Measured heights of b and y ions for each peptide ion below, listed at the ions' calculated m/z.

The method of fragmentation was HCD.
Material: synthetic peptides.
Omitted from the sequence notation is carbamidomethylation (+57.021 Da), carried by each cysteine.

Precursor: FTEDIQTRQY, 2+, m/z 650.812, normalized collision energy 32
182.081 7 y1
249.123 41 b2
310.140 4 y2
378.166 3 b3
404.719 1 y6 2+
466.241 20 y3
493.193 28 b4
496.246 1 b8 2+
560.275 3 b9 2+
567.289 50 y4
606.277 3 b5
695.347 100 y5
734.336 1 b6
808.431 63 y6
923.458 80 y7
991.484 7 b8
1052.501 92 y8
1119.543 2 b9
1153.548 27 y9

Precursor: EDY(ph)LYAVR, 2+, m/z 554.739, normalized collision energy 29
175.119 23 y1
245.077 5 b2
274.187 24 y2
345.224 87 y3
488.106 10 b3
490.218 3 y7 2+
508.288 100 y4
601.191 3 b4
621.372 34 y5
864.402 22 y6
979.428 7 y7

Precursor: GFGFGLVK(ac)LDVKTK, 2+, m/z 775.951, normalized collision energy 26
147.113 8 y1
205.097 15 b2
248.160 23 y2
262.119 35 b3
376.255 23 y3
409.187 10 b4
466.208 8 b5
475.324 32 y4
486.808 5 y8 2+
543.350 7 y9 2+
571.861 34 y10 2+
579.293 19 b6
590.351 29 y5
645.395 43 y11 2+
673.906 100 y12 2+
678.361 17 b7
702.898 3 b13 2+
703.435 42 y6
747.440 11 y13 2+
848.466 13 b8
873.540 91 y7
961.551 11 b9
972.609 84 y8
1076.578 12 b10
1085.693 22 y9
1142.714 77 y10
1175.646 10 b11
1289.783 6 y11
1303.741 6 b12
1346.804 14 y12
1404.789 7 b13

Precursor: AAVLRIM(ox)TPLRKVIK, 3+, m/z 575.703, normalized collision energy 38
143.081 40 b2
147.113 100 y1
242.150 18 b3
256.171 3 b5 2+
260.197 42 y2
355.234 4 b4
359.265 4 y3
427.303 11 y7 2+
487.360 3 y4
511.335 14 b5
607.886 3 y10 2+
619.874 3 b11 2+
624.419 7 b6
683.921 40 b12 2+
685.937 7 y11 2+
733.455 31 b13 2+
742.479 23 y12 2+
756.545 3 y6
771.455 4 b7
789.997 14 b14 2+
792.013 31 y13 2+
827.532 16 y14 2+
853.598 19 y7
872.502 3 b8
954.646 5 y8
1101.681 2 y9

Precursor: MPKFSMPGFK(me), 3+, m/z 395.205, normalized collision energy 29
161.128 15 y1
229.101 1 b2
231.639 34 y4 2+
308.197 11 y2
357.195 1 b3
365.218 32 y3
462.271 100 y4
478.257 6 y8 2+
504.264 1 b4
526.784 7 y9 2+
591.296 12 b5
593.312 3 y5
680.344 11 y6
722.336 4 b6
827.412 30 y7
955.507 4 y8

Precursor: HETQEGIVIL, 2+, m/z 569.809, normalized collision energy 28
132.102 7 y1
245.186 33 y2
267.109 2 b2
313.132 2 b5 2+
341.643 9 b6 2+
344.254 2 y3
398.185 15 b7 2+
447.719 9 b8 2+
496.215 3 b4
625.258 5 b5
682.279 33 b6
795.363 87 b7
894.432 100 b8
1007.516 10 b9

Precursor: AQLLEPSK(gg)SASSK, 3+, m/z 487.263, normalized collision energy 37
147.113 21 y1
200.103 80 b2
234.145 17 y2
313.187 19 b3
321.177 24 y3
392.214 16 y4
404.712 2 y7 2+
453.238 72 y8 2+
479.246 56 y5
721.384 20 y6
808.416 33 y7
905.469 100 y8
1034.511 17 y9
1147.595 3 y10

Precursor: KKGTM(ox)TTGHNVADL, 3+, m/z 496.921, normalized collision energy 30
129.102 14 b2 2+
132.102 58 y1
247.129 56 y2
257.197 5 b2
318.166 2 y3
479.742 12 b9 2+
531.277 2 y5
536.764 54 b10 2+
562.302 2 b5
586.298 49 b11 2+
621.817 45 b12 2+
679.330 100 b13 2+
725.358 2 y7
764.397 1 b7
958.477 3 b9

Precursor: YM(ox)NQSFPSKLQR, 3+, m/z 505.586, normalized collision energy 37
175.119 23 y1
272.682 2 y4 2+
303.178 11 y2
311.106 13 b2
316.198 3 y5 2+
364.724 35 y6 2+
416.262 28 y3
425.149 5 b3
438.259 6 y7 2+
481.775 2 y8 2+
544.357 17 y4
545.804 2 y9 2+
553.208 5 b4
602.825 4 y10 2+
631.389 37 y5
640.240 3 b5
676.343 2 y11 2+
728.441 100 y6
875.510 14 y7
962.542 21 y8
1090.600 2 y9